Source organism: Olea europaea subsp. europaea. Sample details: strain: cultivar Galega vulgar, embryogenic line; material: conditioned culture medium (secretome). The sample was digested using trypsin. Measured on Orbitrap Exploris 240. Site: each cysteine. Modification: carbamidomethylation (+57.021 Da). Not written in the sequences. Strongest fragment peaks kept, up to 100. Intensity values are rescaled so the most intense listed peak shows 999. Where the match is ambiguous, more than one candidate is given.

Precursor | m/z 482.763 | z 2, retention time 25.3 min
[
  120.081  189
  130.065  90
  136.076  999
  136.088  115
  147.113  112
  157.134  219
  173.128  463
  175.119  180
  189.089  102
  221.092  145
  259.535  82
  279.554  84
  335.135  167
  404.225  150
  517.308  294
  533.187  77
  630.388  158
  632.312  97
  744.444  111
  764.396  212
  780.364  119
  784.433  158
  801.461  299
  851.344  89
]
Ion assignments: 175.119 (y1 +R), 404.225 (y3 +TQ), 517.308 (y4 +L), 630.388 (y5 +L), 801.461 (y7 +GN), 221.092 (b2 +YG), 335.135 (b3 +N), 784.433 (y7-NH3), 136.076 (immonium Y)
Sequences that fit: {"YGNLLTQR": "99%"}
Monoisotopic mass: 963.5138 Da | Bond coverage: 6 of 7 | Protein's organism: Olea europaea | Precursor neutral mass: 963.511 Da